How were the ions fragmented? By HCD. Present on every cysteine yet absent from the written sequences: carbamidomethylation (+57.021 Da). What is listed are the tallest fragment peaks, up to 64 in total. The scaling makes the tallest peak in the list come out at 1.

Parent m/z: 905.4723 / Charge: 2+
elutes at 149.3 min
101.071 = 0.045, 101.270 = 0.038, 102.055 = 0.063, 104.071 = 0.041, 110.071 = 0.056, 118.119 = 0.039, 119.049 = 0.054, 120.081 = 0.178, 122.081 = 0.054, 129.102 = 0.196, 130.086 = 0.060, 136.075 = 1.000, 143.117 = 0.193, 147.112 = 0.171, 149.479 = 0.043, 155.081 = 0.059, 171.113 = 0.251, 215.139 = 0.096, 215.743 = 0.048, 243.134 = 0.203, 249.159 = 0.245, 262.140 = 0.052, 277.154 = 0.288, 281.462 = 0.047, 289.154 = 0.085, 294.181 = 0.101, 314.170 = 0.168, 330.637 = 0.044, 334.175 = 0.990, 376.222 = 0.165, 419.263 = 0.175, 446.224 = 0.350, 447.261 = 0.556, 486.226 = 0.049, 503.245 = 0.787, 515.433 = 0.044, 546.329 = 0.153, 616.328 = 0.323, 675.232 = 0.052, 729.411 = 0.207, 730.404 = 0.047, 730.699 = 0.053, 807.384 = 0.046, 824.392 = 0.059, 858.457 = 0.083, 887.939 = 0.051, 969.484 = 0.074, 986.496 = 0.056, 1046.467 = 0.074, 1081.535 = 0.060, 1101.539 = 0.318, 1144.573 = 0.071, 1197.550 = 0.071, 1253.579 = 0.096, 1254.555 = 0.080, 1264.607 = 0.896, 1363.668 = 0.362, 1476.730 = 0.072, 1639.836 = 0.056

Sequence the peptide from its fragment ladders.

Charge 2+ and m/z 905.4723 put the neutral mass of the precursor at 1808.930 Da.

y series, reading in from the C-terminus, initial value water plus a proton (19.018):
y1 147.112: +128.094 = K
y2 262.140: +115.028 = D
y4 446.224: +184.084 = a gap that fits P + S (order open)
y5 503.245: +57.021 = G
y6 616.328: +113.083 = L/I
y7 729.411: +113.083 = L/I
y8 858.457: +129.046 = E
y10 1101.539: +243.082 = a gap that fits D + Q, or E + N, or G + W (order open)
y11 1264.607: +163.068 = Y
y12 1363.668: +99.061 = V
Beyond the last y ion, up to the whole peptide (MH+): 446.27 = a gap, left open

Starting from a proton (1.007), the b series reads from the N-terminus:
b2 171.113: +170.106 = a gap that fits A + V, or G + L/I (order open)
b3 334.175: +163.062 = Y
b4 447.261: +113.086 = L/I
b5 546.329: +99.068 = V
b ion 1081.535: +535.206 = a gap, left open

The steps fix [gap 170.106]YLVY[gap 243.082]ELLG[gap 184.084]DK, where a mass stands for residues that they leave open. Mass does not tell L from I, so L stands for either.

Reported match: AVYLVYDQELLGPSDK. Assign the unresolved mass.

AV weighs 170.106, for the gap of 170.106.
DQ weighs 243.086, for the gap of 243.082.
PS weighs 184.085, for the gap of 184.084.
Its calculated mass is 1808.920 Da, and the precursor gives 1808.930.

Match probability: 90%
Fragment ions: 101.071 (immonium Q), 102.055 (immonium E), 129.102 (y1-H2O), 130.086 (y1-NH3), 136.075 (immonium Y), 143.117 (a2), 147.112 (y1), 155.081 (int GP), 171.113 (b2), 215.139 (int EL-CO), 243.134 (int EL), 249.159 (int YL-CO), 262.140 (y2), 277.154 (int YL), 334.175 (b3), 376.222 (int VYL), 419.263 (a4), 446.224 (y4), 447.261 (b4), 486.226 (y5-NH3), 503.245 (y5), 546.329 (b5), 616.328 (y6), 729.411 (y7), 858.457 (y8), 969.484 (y9-NH3), 1081.535 (b9), 1101.539 (y10), 1264.607 (y11), 1363.668 (y12), 1639.836 (y14)